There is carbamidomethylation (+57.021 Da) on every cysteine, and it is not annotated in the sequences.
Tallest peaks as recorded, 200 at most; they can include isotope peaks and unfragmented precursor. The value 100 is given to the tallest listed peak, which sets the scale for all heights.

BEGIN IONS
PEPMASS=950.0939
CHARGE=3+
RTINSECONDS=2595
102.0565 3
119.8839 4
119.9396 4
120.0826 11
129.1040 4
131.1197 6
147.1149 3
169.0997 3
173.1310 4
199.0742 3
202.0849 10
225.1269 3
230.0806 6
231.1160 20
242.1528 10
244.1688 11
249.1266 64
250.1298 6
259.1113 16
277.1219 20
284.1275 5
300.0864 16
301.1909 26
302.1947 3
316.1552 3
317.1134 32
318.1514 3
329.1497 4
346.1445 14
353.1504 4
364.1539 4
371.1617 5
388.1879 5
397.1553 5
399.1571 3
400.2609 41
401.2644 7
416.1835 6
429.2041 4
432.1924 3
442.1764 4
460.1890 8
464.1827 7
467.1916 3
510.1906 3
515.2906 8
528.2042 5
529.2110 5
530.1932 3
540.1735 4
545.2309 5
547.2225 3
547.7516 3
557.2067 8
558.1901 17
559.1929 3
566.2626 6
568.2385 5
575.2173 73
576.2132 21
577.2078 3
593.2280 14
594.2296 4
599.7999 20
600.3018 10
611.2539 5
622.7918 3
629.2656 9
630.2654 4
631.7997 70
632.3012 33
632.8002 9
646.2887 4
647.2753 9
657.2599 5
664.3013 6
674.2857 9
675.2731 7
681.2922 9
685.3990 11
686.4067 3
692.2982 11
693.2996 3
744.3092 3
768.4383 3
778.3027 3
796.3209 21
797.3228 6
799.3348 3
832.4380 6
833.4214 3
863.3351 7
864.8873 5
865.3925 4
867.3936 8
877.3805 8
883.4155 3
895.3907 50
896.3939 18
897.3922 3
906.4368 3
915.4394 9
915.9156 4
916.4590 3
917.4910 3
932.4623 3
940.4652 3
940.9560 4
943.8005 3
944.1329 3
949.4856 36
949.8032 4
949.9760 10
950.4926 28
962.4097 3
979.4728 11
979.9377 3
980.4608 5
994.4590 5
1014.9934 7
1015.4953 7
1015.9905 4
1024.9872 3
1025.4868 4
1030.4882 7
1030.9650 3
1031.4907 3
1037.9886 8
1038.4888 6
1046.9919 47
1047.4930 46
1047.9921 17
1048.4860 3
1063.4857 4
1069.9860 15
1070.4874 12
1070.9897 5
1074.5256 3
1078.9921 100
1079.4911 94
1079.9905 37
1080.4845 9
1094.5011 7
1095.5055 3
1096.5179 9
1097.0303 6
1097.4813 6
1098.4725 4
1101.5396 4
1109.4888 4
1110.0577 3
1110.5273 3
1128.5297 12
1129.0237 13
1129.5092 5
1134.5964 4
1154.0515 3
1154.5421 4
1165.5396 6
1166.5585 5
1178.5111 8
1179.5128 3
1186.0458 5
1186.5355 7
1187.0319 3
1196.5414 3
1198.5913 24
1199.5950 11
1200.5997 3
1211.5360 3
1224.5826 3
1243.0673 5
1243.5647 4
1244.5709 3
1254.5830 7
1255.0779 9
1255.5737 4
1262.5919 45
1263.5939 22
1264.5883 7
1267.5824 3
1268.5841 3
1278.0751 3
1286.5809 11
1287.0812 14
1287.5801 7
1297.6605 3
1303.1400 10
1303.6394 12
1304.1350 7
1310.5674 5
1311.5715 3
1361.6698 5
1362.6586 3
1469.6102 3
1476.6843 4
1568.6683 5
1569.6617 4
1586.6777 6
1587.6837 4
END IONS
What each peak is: 147.1149 [y1], 244.1688 [y2], 301.1909 [y3], 400.2609 [y4], 515.2906 [y5], 685.3990 [y7], 832.4380 [y8], 979.4728 [y9], 1094.5011 [y10], 547.7516 [y10^2+], 1165.5396 [y11], 1262.5919 [y12], 631.7997 [y12^2+], 1361.6698 [y13], 1476.6843 [y14], 864.8873 [y16^2+], 979.9377 [y18^2+], 1078.9921 [y20^2+], 1128.5297 [y21^2+], 1186.0458 [y22^2+], 1243.0673 [y23^2+], 1286.5809 [y24^2+], 277.1219 [b2], 364.1539 [b3], 593.2280 [b5], 692.2982 [b6], 744.3092 [b13^2+], 1586.6777 [b14], 129.1040 [y1-18], 768.4383 [y8-64], 1101.5396 [y11-64], 1198.5913 [y12-64], 599.7999 [y12-64^2+], 622.7918 [y12-18^2+], 1297.6605 [y13-64], 1046.9919 [y20-64^2+], 1069.9860 [y20-18^2+], 1254.5830 [y24-64^2+], 1278.0751 [y24-17^2+], 259.1113 [b2-18], 346.1445 [b3-18], 460.1890 [b4-18], 575.2173 [b5-18], 674.2857 [b6-18], 675.2731 [b6-17], 1469.6102 [b13-18], 1568.6683 [b14-18], 102.0565 [a1], 249.1266 [a2], 664.3013 [a6], 169.0997 [internal-PA], 202.0849 [internal-SN], 230.0806 [internal-ND], 284.1275 [internal-PAD], 317.1134 [internal-SND], 318.1514 [internal-M[Oxidation]GL], 329.1497 [internal-NDV], 416.1835 [internal-SNDV], 429.2041 [internal-PTET], 464.1827 [internal-FSND], 467.1916 [internal-HDDV], 566.2626 [internal-PTETH], 681.2922 [internal-PTETHD], 120.0826 [immonium F], 250.1298 [a2 M+1], 302.1947 [y3 M+1], 401.2644 [y4 M+1], 594.2296 [b5 M+1], 600.3018 [y12-64^2+ M+1], 632.3012 [y12^2+ M+1], 632.8002 [y12^2+ M+2], 686.4067 [y7 M+1], 693.2996 [b6 M+1], 865.3925 [y16^2+ M+1], 1047.4930 [y20-64^2+ M+1], 1047.9921 [y20-64^2+ M+2], 1048.4860 [y20-64^2+ M+3], 1070.4874 [y20-18^2+ M+1], 1070.9897 [y20-18^2+ M+2], 1079.4911 [y20^2+ M+1], 1079.9905 [y20^2+ M+2], 1080.4845 [y20^2+ M+3], 1095.5055 [y10 M+1], 1129.0237 [y21^2+ M+1], 1199.5950 [y12-64 M+1], 1200.5997 [y12-64 M+2], 1243.5647 [y23^2+ M+1], 1255.0779 [y24-64^2+ M+1], 1255.5737 [y24-64^2+ M+2], 1263.5939 [y12 M+1], 1264.5883 [y12 M+2], 1287.0812 [y24^2+ M+1], 1287.5801 [y24^2+ M+2], 1569.6617 [b14-18 M+1], 1587.6837 [b14 M+1]
Peptide: EFSNDVPTETHDDVPADM[Oxidation]M[Oxidation]GLDVGPK (confidence 0.99)
Molecular formula: C119H182N30O47S2
Matched intensity: 66%
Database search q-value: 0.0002
From protein: Phosphoglycerate kinase (pgk, A0AAW9JT32)
Location: 273-298
Neutral mass: 2847.260 Da
Stretches of unproven order: E1-F2, P7-T8, E9-T10, H11-D12, G20-L21

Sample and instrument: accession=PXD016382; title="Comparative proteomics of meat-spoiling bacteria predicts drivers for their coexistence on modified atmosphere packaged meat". The sample: material: bacterial cells; medium: meat simulation medium; time: exponential growth phase. Digest: trypsin. The spectra come from Q Exactive HF-X, and fragmentation was by HCD.